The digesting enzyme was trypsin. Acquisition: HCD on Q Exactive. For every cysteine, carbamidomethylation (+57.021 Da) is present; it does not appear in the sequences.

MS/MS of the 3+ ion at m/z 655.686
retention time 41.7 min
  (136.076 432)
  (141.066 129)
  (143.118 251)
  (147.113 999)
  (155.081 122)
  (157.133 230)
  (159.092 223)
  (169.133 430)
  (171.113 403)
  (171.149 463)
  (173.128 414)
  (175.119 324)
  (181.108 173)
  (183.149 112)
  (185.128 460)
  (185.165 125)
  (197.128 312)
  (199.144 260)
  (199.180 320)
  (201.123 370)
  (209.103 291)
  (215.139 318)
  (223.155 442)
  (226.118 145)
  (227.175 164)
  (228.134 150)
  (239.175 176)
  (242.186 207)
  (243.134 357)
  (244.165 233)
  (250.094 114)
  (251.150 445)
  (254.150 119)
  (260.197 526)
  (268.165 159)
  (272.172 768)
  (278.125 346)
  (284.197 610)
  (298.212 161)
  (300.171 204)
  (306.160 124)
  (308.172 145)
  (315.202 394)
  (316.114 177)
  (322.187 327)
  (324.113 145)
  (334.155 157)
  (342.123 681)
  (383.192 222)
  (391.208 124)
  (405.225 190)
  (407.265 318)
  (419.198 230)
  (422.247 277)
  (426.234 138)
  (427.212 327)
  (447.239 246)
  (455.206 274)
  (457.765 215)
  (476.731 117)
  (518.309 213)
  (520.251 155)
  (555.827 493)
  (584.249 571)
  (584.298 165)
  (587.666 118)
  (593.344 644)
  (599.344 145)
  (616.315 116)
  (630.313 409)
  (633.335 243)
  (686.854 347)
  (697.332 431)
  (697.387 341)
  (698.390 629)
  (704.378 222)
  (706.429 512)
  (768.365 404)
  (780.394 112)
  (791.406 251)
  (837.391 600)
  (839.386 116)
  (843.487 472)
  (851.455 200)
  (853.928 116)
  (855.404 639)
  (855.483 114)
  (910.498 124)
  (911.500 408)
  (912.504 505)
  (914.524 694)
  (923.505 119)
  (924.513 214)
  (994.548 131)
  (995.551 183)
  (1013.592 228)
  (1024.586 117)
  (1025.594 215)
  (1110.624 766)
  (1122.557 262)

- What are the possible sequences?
  M[+15.9949]GHIELASPVAHIWFLK (secure)

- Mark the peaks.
  y1 (147.113), y2 (260.197), y3 (407.265), y4 (593.344), y5 (706.429), y6 (843.487), y6^2 (422.247), y7 (914.524), y7^2 (457.765), y8 (1013.592), y9^2 (555.827), y10^2 (599.344), y15^3 (587.666), b3 (342.123), b4 (455.206), b5 (584.249), b6 (697.332), b7 (768.365), b8 (855.404), b9^2 (476.731), b11 (1122.557), b12^2 (630.313), b13^2 (686.854), y2-18 (242.186), b2-64 (141.066), b3-64 (278.125), b3-18 (324.113), b4-64 (391.208), b5-64 (520.251), b6-64 (633.335), b8-64 (791.406), b8-18 (837.391), b8-18^2 (419.198), a4 (427.212), internal PVA (268.165), internal GHI (308.172), internal AHI (322.187), internal PVAH (405.225), internal IWF (447.239), internal PVAHI (518.309), internal HIWF (584.298), imm W (159.092)